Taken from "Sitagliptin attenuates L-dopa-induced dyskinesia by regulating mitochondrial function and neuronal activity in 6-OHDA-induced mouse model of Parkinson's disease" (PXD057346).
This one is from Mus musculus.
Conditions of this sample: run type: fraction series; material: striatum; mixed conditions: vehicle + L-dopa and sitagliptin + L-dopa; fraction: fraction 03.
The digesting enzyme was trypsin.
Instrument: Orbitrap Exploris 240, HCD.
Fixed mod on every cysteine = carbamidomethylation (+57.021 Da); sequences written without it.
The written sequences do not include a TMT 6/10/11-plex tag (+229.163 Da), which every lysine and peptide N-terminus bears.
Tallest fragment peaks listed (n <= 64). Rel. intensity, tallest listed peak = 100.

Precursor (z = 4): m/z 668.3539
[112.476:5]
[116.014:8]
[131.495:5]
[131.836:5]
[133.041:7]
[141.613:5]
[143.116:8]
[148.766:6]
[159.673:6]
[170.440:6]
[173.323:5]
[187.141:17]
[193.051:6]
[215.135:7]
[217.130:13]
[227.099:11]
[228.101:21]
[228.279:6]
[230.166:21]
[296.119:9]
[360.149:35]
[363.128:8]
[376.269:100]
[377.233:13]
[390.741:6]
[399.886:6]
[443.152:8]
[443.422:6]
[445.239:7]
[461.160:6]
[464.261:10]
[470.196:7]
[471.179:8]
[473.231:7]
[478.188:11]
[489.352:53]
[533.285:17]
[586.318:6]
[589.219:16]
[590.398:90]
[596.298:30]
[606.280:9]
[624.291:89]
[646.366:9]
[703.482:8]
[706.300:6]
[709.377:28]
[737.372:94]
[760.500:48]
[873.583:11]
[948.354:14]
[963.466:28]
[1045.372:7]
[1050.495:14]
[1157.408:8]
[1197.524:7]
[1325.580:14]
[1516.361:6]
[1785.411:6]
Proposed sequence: FSCIPESM(ox)QPFDLLGITIK (confidence 99%)
Molecular formula: C116[13C]8H198N24[15N]2O34S2 | Theoretical neutral mass: 2669.4214 Da | Precursor error: -13.1 ppm | Share of listed intensity explained: 76% | Protein: Multivesicular body subunit 12B (Mvb12b, Q6KAU4) | Location: 263-281 | Measured neutral mass: 2669.386 Da | Residues the ladder does not order: P5-E6, P10-L13
Fragment ions: 376.269 -> y(1) | 489.352 -> y(2) | 590.398 -> y(3) | 703.482 -> y(4) | 760.500 -> y(5) | 873.583 -> y(6) | 377.233 -> b(1) | 464.261 -> b(2) | 624.291 -> b(3) | 737.372 -> b(4) | 963.466 -> b(6) | 1050.495 -> b(7) | 1197.524 -> b(8) | 1325.580 -> b(9) | 606.280 -> b(3)-18 | 596.298 -> a(3) | 709.377 -> a(4) | 187.141 -> internal-IT-28 | 215.135 -> internal-IT | 227.099 -> internal-PE | 360.149 -> internal-PFD | 363.128 -> internal-SM(ox)Q | 461.160 -> internal-PESM(ox) | 473.231 -> internal-PFDL | 586.318 -> internal-PFDLL | 589.219 -> internal-PESM(ox)Q | 133.041 -> immonium C(cam) | 230.166 -> whole tag